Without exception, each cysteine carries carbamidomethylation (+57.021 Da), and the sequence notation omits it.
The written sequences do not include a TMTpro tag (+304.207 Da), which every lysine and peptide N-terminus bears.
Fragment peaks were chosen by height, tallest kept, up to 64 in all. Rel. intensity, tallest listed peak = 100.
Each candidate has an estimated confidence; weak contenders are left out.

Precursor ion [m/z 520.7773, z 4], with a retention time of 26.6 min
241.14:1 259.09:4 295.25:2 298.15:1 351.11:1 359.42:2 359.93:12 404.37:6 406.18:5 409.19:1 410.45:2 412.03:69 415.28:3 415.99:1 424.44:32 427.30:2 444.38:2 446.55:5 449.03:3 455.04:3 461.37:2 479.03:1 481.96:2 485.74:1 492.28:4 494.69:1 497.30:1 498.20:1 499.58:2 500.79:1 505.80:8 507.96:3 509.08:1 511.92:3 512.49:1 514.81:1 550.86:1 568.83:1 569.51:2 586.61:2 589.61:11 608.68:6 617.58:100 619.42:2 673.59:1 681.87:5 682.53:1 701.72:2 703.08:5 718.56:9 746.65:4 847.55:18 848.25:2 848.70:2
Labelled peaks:
b4++	359.93
b1	404.37
y12+++	412.03
b5++	424.44
y8++	446.55
y9++	481.96
b3	589.61
y12++	617.58
y13++	681.87
b4	718.56
y14++	746.65
b5	847.55
Top hit: VGQEEPSSAPARPASHR, 99%
Modifications: only the fixed ones; Chemical formula: C81[13C]7H143N27[15N]2O29; Precursor mass error: +0.9 ppm; Intensity explained: 74%; Organism: Mus musculus; Stretches of unproven order: G2-Q3, P6-S8, P10-R17

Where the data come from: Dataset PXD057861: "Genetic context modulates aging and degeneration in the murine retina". Species: Mus musculus. Experimental condition: material: retina; mixed conditions: nine mouse strains at 4, 12 and 18 months, both sexes, plus pooled carrier channel. Proteins were subjected to digestion with trypsin. Note that the data were acquired on Orbitrap Eclipse with CID fragmentation. Fragment tolerance: 0.5 m/z.